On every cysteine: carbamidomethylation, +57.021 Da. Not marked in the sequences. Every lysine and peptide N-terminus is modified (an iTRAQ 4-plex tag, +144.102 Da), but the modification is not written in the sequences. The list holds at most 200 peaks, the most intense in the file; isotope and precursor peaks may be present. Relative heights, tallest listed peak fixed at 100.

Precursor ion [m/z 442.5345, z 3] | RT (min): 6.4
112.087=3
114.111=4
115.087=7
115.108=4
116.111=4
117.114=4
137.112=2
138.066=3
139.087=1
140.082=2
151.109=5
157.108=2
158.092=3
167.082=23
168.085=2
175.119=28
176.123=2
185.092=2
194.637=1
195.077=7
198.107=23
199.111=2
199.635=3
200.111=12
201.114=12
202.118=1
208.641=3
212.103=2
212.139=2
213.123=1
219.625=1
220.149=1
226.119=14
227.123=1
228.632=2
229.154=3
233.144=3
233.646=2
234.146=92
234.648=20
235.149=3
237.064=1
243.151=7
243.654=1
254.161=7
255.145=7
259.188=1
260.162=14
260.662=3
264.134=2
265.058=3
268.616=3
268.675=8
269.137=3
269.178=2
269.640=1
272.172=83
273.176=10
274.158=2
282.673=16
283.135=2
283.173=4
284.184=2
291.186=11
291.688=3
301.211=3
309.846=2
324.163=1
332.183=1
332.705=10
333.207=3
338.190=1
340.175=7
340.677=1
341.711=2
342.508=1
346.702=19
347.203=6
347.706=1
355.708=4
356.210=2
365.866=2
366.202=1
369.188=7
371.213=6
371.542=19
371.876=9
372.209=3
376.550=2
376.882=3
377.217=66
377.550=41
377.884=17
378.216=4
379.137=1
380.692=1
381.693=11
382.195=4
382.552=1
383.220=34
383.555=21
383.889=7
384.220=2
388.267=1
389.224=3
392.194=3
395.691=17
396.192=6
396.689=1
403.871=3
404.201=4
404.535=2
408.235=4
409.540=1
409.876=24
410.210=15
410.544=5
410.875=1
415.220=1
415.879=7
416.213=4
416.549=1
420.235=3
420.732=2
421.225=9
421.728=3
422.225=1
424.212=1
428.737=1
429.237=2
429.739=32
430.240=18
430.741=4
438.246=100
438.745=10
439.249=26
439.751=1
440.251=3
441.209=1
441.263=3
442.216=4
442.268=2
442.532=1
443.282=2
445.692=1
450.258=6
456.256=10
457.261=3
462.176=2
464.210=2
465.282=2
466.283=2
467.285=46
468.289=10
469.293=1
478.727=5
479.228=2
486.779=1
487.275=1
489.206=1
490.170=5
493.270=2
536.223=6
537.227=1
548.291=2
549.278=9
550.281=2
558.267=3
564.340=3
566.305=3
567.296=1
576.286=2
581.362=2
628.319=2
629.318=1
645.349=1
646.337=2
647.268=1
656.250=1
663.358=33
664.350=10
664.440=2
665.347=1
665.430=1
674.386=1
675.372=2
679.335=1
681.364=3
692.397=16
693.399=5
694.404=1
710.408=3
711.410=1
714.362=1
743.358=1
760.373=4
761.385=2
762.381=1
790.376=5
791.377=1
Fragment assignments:
438.246: y4-H3PO4
234.146: b3-H3PO4++
272.172: y2
467.285: b3-H3PO4
663.358: y6-H3PO4
175.119: y1
439.249: y4-H3PO4 13C
409.876: prec-H3PO4+++
234.648: b3-H3PO4++ 13C
346.702: b5-H3PO4++
395.691: b5++
282.673: b4-H3PO4++
692.397: b5-H3PO4
410.210: prec-H3PO4+++ 13C
226.119: internal PQ
468.289: b3-H3PO4 13C
273.176: y2 13C
255.145: y2-NH3
254.161: y2-H2O
396.192: b5++ 13C
536.223: y4
347.203: b5-H3PO4++ 13C
790.376: b5
151.109: b1++
693.399: b5-H3PO4 13C
490.170: internal PS(ph)PQ
478.727: b7-H3PO4++
410.544: prec-H3PO4+++ 13C2
117.114: reporter ion
114.111: reporter ion
116.111: reporter ion
115.108: reporter ion
283.173: b4-H3PO4++ 13C
265.058: internal PS(ph)
564.340: b4-H3PO4
158.092: y1-NH3
199.635: b2++
566.305: y5-H3PO4
268.616: y4++
301.211: b1
440.251: y4-H3PO4 13C2
235.149: b3-H3PO4++ 13C2
112.087: imm. R-NH3
283.135: b3++
157.108: y1-H2O
479.228: b7-H3PO4++ 13C
176.123: y1 13C
464.210: y8-H3PO4++
791.377: b5 13C
762.381: a5
537.227: y4 13C
410.875: prec-H3PO4+++ 13C3
347.706: b5-H3PO4++ 13C2
469.293: b3-H3PO4 13C2
237.064: internal PS(ph)-CO
219.625: y4-H3PO4++
442.532: prec+++
694.404: b5-H3PO4 13C2
227.123: internal PQ 13C
332.183: y6-H3PO4++
Ranked matches:
#1 RPS(ph)PQPS(ph)PR (99%)
Chemical formula: C47[13C]3H86N17[15N]O20P2
Calculated monoisotopic mass: 1324.5812 Da
Precursor error: +0.4 ppm
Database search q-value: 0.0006
Stretches of unproven order: P4-Q5, P6-S7

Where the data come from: The sample was prepared from Homo sapiens. Sample details: strain: HCT116; material: cells; extract: IMAC phosphopeptide enrichment; itraq mix: metastatic clone (116, 117) and non-metastatic parent clone (114, 115). The peptides come from proteins digested with trypsin. The peptides were measured on LTQ Orbitrap Velos.